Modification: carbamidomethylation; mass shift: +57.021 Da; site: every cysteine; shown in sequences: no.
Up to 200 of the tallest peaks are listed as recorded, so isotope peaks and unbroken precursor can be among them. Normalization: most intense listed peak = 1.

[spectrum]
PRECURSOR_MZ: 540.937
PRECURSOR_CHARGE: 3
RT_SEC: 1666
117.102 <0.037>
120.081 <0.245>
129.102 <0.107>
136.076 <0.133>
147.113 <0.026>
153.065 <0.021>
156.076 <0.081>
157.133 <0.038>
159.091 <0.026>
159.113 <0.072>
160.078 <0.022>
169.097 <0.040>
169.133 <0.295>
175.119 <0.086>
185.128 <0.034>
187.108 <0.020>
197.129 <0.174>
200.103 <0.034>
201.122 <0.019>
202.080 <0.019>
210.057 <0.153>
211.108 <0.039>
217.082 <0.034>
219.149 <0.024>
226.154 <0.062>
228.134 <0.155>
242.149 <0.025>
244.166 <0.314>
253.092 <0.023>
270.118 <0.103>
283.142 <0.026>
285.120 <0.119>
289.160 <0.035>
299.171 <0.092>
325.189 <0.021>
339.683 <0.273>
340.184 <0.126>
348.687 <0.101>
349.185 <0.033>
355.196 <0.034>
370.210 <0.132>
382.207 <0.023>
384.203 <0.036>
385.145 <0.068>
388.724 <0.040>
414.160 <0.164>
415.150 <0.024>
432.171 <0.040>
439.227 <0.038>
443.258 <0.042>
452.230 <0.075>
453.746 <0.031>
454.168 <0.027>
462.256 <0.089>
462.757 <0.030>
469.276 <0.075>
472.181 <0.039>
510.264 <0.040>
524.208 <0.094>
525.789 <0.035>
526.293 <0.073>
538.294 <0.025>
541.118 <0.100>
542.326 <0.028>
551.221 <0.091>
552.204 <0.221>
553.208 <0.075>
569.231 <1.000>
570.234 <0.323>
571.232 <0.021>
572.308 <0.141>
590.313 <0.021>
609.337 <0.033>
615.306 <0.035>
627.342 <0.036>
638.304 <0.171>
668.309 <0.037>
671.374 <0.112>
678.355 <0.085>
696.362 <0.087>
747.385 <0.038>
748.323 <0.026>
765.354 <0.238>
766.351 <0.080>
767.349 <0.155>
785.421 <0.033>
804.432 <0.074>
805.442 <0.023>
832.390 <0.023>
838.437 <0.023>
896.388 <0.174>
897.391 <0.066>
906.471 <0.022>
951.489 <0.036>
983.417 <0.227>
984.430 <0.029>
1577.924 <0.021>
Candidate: VQAAVGTSAAPVPSDNH - 99%
Mods: none | Calculated monoisotopic mass: 1619.7903 Da | Matched intensity: 42% | Bonds covered: 14 of 16 | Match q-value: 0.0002 | Measured neutral mass: 1619.789 Da
Marked peaks: y1 156.076 | b2-17 211.108 | b2 228.134 | internal-AAV 242.149 | y2-17 253.092 | y2 270.118 | y5^2 285.120 | b3 299.171 | b4 370.210 | y3 385.145 | internal-PSDN 414.160 | y4-18 454.168 | b5 469.276 | y4 472.181 | b6 526.293 | y5-18 551.221 | y5-17 552.204 | y5-17+i 553.208 | y5 569.231 | y5+i 570.234 | y5+2i 571.232 | b7-18 609.337 | b7 627.342 | y6 668.309 | b8-18 696.362 | y7-17 748.323 | y7 765.354 | y7+i 766.351 | b9 785.421 | b10-18 838.437
Further peaks fit a co-eluting peptide: VSEEWYNR [z=2] - y1 175.119 | b2 187.108 | y2 289.160 | y4 638.304 | y5 767.349 | y6 896.388 | y7 983.417

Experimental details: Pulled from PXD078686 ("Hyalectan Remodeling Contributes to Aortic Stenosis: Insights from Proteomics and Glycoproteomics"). The sample under study is from Homo sapiens. Sample conditions: material: aortic valve leaflet; extract: 4 M guanidine hydrochloride extract (core matrisome), deglycosylated. Digestion was done with trypsin. Spectra were recorded on Q Exactive HF using HCD fragmentation.